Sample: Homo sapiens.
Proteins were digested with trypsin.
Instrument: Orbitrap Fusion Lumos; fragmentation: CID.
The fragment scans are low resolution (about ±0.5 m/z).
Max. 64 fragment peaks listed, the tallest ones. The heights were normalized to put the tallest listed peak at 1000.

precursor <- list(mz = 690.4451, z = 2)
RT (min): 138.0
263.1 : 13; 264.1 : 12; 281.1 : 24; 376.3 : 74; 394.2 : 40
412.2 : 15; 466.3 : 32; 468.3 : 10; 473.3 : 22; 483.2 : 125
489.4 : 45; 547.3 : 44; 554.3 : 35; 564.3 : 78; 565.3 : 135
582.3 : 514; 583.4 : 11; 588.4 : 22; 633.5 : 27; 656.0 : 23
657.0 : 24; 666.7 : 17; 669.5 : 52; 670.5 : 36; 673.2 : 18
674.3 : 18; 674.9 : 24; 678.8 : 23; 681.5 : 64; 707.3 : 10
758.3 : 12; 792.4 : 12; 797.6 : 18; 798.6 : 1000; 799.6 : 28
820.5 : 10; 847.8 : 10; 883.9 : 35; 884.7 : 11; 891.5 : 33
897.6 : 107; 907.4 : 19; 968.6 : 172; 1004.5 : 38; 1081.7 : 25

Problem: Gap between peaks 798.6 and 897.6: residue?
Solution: The interval measures 99.0 and matches valine (V), residue mass 99.1.

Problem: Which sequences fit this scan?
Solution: NPSIAVPIVLK[+229.1629]
Conf.: confident, 99%
Close rivals: none found

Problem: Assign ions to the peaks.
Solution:
| m/z | ion |
|---|---|
| 281.1 | b3-H2O |
| 376.3 | y1 |
| 394.2 | b4-H2O |
| 412.2 | b4 |
| 466.3 | b5-NH3 |
| 483.2 | b5 |
| 489.4 | y2 |
| 554.3 | a6 |
| 564.3 | b6-H2O |
| 565.3 | b6-NH3 |
| 582.3 | b6 |
| 583.4 | b6 13C |
| 588.4 | y3 |
| 633.5 | y10²⁺ |
| 681.5 | precursor-H2O²⁺ |
| 792.4 | b8 |
| 798.6 | y5 |
| 799.6 | y5 13C |
| 891.5 | b9 |
| 897.6 | y6 |
| 968.6 | y7 |
| 1004.5 | b10 |
| 1081.7 | y8 |

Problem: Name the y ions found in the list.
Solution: y1, y2, y3, y5, y6, y7, y8 and y10.